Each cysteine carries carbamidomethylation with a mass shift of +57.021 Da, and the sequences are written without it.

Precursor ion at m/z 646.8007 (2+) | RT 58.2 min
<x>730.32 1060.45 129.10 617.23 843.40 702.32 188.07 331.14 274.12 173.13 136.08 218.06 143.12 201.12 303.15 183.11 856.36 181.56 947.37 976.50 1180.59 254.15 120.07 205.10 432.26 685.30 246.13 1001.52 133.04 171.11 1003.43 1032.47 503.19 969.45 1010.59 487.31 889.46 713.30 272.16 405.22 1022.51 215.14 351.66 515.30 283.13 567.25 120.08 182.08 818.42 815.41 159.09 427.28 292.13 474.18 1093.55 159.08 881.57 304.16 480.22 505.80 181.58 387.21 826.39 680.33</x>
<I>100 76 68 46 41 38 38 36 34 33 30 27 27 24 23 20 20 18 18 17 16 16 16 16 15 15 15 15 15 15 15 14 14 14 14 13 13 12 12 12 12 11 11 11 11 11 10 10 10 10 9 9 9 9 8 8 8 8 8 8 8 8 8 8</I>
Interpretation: YSHDNIICGIT (firm, 99%)
Mods: only the fixed ones | Formula: C55H85N15O19S | Precursor mass error: +0.1 ppm | Intensity explained: 38% | Bond coverage: 7 of 10 | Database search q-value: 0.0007 | Order not shown by the fragments: Y1-D4
Annotation:
y1	120.07
b4	503.19
b5	617.23
b6	730.32
b7	843.40
b8	1003.43
b9	1060.45
y2-H2O	215.14
y3-H2O	272.16
a6	702.32
a7	815.41
int ICG	331.14
int IIC	387.21
int HDNI	480.22
imm(C(cam))	133.04
imm(Y)	136.08

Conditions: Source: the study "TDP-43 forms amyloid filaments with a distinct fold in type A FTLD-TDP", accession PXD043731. The sample was taken from Homo sapiens. Peptides were produced with chymotrypsin as the protease. Fragmentation was carried out by HCD, with Orbitrap Eclipse as the instrument.